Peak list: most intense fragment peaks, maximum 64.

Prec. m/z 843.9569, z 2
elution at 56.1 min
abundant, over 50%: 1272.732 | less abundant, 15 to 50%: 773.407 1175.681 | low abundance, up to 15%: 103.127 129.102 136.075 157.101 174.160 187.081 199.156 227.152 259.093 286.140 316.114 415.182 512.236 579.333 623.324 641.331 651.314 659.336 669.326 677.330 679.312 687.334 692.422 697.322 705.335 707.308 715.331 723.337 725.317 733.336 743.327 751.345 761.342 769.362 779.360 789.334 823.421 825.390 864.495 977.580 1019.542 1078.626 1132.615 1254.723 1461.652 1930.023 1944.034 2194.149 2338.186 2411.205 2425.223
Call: VGEEPPTLTALQYLR
How sure: 0.99
Monoisotopic mass: 1685.8988 Da; Share of listed intensity explained: 48%; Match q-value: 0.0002; Observed mass: 1685.899 Da; Stretches of unproven order: V1-E3, T9-R15
Fragment ions:
mz,ion
129.10,a2
136.08,Imm-Y
259.09,int. EE
286.14,b3
316.11,int. GEE
415.18,b4
512.24,b5
823.42,b8
864.50,y7
977.58,y8
1078.63,y9
1175.68,y10
1254.72,y11-H2O
1272.73,y11

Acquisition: Enzymatic digestion was performed using trypsin.